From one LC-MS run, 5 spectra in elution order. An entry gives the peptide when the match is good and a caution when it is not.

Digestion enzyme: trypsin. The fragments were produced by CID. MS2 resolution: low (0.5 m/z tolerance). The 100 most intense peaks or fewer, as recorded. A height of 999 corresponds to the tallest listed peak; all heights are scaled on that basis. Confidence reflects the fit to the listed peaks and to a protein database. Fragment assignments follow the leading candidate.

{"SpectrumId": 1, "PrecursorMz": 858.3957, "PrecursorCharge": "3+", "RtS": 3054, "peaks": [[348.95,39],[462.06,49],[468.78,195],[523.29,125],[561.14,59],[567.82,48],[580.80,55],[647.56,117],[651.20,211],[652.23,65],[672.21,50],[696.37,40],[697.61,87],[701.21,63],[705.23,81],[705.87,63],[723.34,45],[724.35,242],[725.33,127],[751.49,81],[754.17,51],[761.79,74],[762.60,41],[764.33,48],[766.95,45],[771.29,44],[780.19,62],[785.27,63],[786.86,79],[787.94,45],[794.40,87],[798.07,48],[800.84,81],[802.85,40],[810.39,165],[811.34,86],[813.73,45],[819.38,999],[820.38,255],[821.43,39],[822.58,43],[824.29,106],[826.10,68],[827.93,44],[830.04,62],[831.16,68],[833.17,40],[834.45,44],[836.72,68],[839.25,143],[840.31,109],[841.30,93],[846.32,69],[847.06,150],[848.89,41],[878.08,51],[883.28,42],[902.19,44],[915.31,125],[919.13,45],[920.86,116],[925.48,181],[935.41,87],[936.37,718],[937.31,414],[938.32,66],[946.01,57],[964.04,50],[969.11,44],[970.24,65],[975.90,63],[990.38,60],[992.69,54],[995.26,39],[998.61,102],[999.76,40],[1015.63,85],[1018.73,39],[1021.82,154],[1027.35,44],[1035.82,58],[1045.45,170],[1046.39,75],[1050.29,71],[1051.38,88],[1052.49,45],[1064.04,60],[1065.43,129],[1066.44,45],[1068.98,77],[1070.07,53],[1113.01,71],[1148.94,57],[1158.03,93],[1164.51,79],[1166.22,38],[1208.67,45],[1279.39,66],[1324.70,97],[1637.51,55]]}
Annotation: none made
Best hit: no peptide assigned

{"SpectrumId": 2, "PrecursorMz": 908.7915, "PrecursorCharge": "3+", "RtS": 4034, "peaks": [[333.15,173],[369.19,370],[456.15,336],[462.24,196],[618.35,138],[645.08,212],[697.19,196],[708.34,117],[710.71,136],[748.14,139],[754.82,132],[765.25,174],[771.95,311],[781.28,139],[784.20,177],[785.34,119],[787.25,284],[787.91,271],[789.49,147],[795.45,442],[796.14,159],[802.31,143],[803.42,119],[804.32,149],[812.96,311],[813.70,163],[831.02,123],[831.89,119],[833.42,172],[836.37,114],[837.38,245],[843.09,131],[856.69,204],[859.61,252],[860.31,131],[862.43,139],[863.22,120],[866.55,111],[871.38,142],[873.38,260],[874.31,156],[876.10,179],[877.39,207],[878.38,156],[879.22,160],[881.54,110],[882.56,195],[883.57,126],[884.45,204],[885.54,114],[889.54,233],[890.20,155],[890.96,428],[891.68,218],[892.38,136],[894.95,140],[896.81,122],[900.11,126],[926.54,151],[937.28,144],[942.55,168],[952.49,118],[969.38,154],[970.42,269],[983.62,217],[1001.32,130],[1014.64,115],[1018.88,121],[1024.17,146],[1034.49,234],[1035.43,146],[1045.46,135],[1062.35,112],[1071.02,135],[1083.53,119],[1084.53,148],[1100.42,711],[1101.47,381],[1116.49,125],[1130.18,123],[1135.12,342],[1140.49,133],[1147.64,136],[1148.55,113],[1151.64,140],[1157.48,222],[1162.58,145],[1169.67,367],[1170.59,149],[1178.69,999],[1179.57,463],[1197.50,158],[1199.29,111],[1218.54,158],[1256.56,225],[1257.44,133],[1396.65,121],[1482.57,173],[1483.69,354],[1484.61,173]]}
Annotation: 369.19 [y3], 456.15 [y4], 697.19 [y6], 969.38 [y9], 1084.53 [y10], 1197.50 [y11], 812.96 [y16^2+], 862.43 [y17^2+], 926.54 [y18^2+], 802.31 [b8], 873.38 [b9], 1001.32 [b10], 1100.42 [b11], 1157.48 [b12], 1396.65 [b15], 1014.64 [b21^2+], 1071.02 [b22^2+], 1135.12 [b23^2+], 1178.69 [b24^2+], 1140.49 [b12-NH3], 1169.67 [b24-H2O^2+], 874.31 [b9 isotope], 1101.47 [b11 isotope]
Best hit: VASSSQELAQVGPAAMLN[Deamidated]GQSLQSPPR, probability 90% / VASSSQELAQVGPAAMLNGQ[Deamidated]SLQSPPR, probability 10%
Same sequence; the site is what is uncertain.
Molecular formula: C114H190N34O41S
Precursor mass error: -0.8 ppm

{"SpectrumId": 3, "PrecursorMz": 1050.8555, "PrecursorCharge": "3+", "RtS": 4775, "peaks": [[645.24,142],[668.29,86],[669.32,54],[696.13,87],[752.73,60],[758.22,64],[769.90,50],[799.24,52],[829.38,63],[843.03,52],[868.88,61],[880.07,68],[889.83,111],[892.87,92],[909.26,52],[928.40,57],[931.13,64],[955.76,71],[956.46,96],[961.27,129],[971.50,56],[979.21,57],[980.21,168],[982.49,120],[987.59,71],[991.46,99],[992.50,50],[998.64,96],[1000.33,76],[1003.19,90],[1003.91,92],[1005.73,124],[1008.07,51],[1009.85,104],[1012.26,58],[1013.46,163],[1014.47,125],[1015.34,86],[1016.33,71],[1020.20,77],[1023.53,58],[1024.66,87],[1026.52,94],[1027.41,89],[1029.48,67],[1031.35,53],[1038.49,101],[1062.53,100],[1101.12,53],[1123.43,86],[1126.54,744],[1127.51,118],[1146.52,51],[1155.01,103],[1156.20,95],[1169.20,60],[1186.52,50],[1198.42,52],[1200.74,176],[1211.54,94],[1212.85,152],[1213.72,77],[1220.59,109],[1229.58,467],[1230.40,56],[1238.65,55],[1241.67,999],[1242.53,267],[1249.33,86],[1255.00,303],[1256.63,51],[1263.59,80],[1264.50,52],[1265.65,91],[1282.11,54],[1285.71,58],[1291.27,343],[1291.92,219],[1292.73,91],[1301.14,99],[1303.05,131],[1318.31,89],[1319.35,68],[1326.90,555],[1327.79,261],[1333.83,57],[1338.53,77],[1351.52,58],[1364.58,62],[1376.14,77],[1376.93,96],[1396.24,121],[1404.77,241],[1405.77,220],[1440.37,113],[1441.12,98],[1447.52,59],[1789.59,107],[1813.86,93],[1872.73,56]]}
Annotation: 843.03 [y16^2+], 956.46 [y18^2+], 1013.46 [y19^2+], 1062.53 [y20^2+], 1241.67 [y23^2+], 1291.27 [y24^2+], 1326.90 [y25^2+], 1376.14 [y26^2+], 1404.77 [y27^2+], 1440.37 [y28^2+], 668.29 [b8], 1026.52 [b11], 1238.65 [b13], 1220.59 [b13-H2O]
Best hit: AAQAGVAVGDWVLNIDGENAGSLTHIEAQ[Deamidated]NK isolated at M+1, probability 90%
Molecular formula: C135H213N39O48

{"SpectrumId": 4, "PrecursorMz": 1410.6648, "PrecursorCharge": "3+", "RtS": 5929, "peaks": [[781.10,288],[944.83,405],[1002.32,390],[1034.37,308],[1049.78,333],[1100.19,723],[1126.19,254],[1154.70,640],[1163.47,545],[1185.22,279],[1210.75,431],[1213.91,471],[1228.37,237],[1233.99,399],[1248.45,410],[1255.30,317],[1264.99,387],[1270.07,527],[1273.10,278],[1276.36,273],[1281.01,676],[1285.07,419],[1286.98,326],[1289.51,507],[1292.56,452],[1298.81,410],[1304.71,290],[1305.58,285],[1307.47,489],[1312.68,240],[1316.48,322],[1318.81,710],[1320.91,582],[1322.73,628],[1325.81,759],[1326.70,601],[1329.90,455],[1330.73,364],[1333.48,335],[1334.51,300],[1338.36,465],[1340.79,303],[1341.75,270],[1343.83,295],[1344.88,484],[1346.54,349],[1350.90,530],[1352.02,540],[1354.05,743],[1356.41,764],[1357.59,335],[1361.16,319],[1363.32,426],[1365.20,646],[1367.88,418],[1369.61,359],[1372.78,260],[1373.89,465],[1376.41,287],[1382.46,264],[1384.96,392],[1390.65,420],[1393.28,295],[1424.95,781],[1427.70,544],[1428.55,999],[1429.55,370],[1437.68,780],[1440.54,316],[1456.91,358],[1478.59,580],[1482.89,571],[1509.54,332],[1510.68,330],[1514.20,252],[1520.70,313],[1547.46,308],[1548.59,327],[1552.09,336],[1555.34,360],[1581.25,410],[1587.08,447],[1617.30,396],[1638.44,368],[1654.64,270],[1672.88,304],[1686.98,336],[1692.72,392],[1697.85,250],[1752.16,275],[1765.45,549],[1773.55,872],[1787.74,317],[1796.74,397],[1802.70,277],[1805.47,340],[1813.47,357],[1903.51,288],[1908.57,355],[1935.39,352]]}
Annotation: 1034.37 [y9], 1325.81 [y12], 1509.54 [y14], 1672.88 [y15], 1163.47 [y21^2+], 1213.91 [y22^2+], 1286.98 [y23^2+], 1552.09 [y28^2+], 1813.47 [y32^2+], 1428.55 [b12], 1343.83 [y24-H2O^2+], 1228.37 [b10 or b21^2+], 1326.70 [y12 isotope], 1429.55 [b12 isotope], 1510.68 [y14 isotope]
Best hit: N[Deamidated]PVYEDFNFTEAPMFTQPLVNTYAIAGYNATLNC[Carbamidomethyl]SVR isolated at M+1, probability 15% / N[Deamidated]PVYEDFNFTEAPMFTQPLVN[Deamidated]TYAIAGYNATLNC[Carbamidomethyl]SVR, probability 10% / N[Deamidated]PVYEDFNFTEAPMFTQ[Deamidated]PLVNTYAIAGYNATLNC[Carbamidomethyl]SVR, probability 5%

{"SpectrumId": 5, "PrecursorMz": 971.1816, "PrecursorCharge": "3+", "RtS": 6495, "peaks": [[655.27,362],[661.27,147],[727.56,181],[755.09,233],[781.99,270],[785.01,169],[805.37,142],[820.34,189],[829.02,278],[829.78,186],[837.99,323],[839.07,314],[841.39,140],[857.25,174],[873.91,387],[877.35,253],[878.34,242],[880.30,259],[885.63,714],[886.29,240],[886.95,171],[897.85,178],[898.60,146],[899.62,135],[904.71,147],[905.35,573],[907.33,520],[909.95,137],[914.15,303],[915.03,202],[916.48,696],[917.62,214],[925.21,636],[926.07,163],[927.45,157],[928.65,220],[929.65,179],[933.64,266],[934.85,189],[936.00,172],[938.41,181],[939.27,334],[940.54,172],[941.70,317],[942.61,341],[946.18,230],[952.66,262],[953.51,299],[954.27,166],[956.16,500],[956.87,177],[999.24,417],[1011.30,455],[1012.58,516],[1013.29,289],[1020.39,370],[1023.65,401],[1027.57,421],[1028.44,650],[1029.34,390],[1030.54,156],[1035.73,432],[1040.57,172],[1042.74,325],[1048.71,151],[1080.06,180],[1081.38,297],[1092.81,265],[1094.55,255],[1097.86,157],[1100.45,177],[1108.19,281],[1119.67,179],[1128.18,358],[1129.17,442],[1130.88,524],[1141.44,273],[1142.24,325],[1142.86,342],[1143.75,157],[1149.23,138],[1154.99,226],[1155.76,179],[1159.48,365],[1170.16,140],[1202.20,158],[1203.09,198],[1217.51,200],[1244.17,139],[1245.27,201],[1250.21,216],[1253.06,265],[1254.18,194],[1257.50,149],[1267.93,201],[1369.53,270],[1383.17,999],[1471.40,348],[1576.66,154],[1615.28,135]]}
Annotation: 655.27 [y5], 1028.44 [y10], 1141.44 [y11], 928.65 [y17^2+], 1042.74 [y19^2+], 1108.19 [y20^2+], 940.54 [b8], 829.02 [b14^2+], 885.63 [b15^2+], 999.24 [b18^2+], 1027.57 [b19^2+], 1202.20 [b22^2+], 1383.17 [b25^2+], 953.51 [y9-H2O], 1029.34 [y10 isotope]
Best hit: IQLINNMLDKVNEMIIGGGMAFTFLK isolated at M+1, probability 90%
Molecular formula: C131H216N32O36S3